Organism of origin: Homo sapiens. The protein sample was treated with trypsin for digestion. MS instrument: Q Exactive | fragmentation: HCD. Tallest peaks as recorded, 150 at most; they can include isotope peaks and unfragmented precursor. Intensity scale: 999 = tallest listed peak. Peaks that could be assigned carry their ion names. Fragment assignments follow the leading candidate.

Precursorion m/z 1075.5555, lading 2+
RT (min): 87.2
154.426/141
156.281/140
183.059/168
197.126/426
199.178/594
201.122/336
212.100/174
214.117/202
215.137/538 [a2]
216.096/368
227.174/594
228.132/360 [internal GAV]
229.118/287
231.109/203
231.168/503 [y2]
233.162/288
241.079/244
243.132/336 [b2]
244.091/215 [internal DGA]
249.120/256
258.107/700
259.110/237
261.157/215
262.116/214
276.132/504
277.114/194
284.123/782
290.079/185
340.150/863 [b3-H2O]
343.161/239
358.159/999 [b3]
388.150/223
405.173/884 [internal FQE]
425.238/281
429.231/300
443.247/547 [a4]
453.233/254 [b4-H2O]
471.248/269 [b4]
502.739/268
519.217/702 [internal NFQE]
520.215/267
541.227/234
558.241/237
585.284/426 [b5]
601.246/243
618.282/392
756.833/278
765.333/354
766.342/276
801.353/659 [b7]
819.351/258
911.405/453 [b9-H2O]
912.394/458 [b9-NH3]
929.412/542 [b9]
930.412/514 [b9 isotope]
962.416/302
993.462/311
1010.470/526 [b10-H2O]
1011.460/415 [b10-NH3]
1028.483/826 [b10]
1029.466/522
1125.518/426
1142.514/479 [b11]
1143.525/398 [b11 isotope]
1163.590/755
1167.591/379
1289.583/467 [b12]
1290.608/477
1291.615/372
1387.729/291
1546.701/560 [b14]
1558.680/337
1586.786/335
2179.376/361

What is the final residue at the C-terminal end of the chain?
The residue is valine (V).

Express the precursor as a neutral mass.
2149.096 Da, the result of (m/z minus 1.00728) times 2.

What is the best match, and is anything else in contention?
ELDINTDGAVNFQEFLILV, 99%

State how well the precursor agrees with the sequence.
Theoretical m/z = 1075.5544, thus error = +1.0 ppm.

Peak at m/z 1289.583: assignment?
Identity of m/z 1289.583: b12 - the first 12 residues (ELDINTDGAVNF), charge 1+.

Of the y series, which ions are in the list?
y2.